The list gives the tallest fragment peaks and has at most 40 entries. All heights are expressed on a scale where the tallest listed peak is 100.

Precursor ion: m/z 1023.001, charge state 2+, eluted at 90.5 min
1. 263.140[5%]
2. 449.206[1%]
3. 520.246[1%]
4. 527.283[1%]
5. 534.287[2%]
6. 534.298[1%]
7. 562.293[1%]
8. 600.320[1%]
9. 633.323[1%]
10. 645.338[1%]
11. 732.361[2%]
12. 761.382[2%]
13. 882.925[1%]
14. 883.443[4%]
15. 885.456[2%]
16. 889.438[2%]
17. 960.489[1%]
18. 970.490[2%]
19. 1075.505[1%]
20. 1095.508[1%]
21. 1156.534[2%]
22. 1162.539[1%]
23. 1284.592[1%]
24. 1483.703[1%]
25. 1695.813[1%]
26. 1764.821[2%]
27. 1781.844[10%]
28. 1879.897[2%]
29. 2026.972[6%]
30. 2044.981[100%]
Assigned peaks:
  263.140 y2
  600.320 y5
  883.443 y7
  970.490 y8
  1156.534 y10
  1284.592 y11
  1483.703 y13
  449.206 b4
  562.293 b5
  633.323 b6
  761.382 b7
  889.438 b8
  960.489 b9
  1075.505 b10
  1162.539 b11
  1695.813 b15
  1879.897 b17
  1764.821 b16-H2O
  882.925 b16-H2O++
  2044.981 p
Best candidate: LGYDIAQQADSPWHLSPF - 99%
PTMs: none
Share of listed intensity explained: 82%
Precursor neutral mass: 2043.987 Da
Peptide ends: one end was not made by the enzyme
Residues whose order the peaks leave open: L1-D4, P12-W13, H14-L15

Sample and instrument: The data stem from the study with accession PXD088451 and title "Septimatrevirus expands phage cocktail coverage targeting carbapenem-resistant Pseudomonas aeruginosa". Cleaved with trypsin. The mass spectrometer was timsTOF HT.